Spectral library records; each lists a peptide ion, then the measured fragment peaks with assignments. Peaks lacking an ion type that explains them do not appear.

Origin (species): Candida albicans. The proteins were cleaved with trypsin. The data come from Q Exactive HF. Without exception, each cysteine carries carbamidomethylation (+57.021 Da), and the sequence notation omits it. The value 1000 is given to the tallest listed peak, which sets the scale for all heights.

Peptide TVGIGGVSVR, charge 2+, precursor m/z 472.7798
[143.118,60] internal GI-CO
[171.112,17] internal GI
[173.128,688] a2
[175.118,36] y1
[201.123,203] b2
[240.134,15] b3-H2O
[258.144,176] b3
[343.233,48] a4
[344.192,19] y3-NH3
[361.219,21] y3
[371.228,11] b4
[460.287,11] y4
[517.308,69] y5
[557.301,11] y6-NH3
[574.329,480] y6
[687.412,75] y7
[727.409,13] y8-NH3
[744.434,1000] y8
[843.501,11] y9
Assignment confidence: 99%